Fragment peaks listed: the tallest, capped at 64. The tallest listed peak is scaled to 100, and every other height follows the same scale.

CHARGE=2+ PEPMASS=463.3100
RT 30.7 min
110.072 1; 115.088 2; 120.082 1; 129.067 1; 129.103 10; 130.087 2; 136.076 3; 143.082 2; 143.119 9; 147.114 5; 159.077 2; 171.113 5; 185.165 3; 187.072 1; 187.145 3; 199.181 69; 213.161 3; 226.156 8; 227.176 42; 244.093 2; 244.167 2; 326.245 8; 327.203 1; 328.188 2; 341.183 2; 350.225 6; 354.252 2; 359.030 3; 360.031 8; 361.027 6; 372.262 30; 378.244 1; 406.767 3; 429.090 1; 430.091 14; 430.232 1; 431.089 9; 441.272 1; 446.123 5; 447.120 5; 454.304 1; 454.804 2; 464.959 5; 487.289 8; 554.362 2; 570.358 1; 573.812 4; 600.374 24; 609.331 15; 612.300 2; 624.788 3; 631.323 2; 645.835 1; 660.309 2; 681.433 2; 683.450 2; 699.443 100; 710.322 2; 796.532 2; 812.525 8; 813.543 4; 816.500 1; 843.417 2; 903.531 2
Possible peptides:
  LIVLDPKK, probability 98%
Calculated monoisotopic mass: 924.6008 Da
Error: +5.0 ppm
Matched intensity: 71%
Source protein: Calcium/calmodulin-dependent protein kinase type IV (CAMK4, Q16566)
Residues: 280-287
Observed mass: 924.605 Da
Peak annotations:
147.11 y1
372.26 y3
487.29 y4
600.37 y5
699.44 y6
350.23 y6²⁺
812.53 y7
406.77 y7²⁺
227.18 b2
326.25 b3
554.36 b5
129.10 y1-H2O
130.09 y1-NH3
354.25 y3-H2O
681.43 y6-H2O
199.18 a2
454.30 precursor-H2O²⁺
185.17 int(IV-CO)
213.16 int(IV)
226.16 int(PK)
328.19 int(VLD)
341.18 int(DPK)
441.27 int(IVLD)
454.80 precursor-H2O²⁺ isotope

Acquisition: The sample analysed here came from Homo sapiens. Proteins were subjected to digestion with trypsin. Fragmentation by HCD.